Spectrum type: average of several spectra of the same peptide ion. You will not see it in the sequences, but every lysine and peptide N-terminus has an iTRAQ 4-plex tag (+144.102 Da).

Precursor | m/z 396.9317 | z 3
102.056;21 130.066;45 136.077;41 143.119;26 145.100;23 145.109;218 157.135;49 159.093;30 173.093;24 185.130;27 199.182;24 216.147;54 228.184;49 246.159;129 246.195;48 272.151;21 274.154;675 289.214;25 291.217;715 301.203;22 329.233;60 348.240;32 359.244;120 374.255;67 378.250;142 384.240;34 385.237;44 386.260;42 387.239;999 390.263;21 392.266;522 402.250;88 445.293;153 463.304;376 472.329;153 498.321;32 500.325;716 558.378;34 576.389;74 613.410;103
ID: EIIILATK
How sure: confident, 99%
Modifications: only the fixed ones
Share of listed intensity explained: 86%
Bonds covered: 7 of 7
Stretches of unproven order: none
Assigned peaks:
ion	m/z
b2	387.239
b3	500.325
y1	291.217
b1	274.154
y2	392.266
y3	463.304
intact tag	145.109
y3-H2O	445.293
a3	472.329
a1	246.159
a2	359.244
b4	613.410
y4	576.389
y2-H2O	374.255
int LA-CO	157.135
y4-H2O	558.378
int LA	185.130
int AT	173.093
int AT-CO	145.100
immonium E	102.056

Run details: Derived from Plasmodium falciparum. Which fragmentation method? HCD.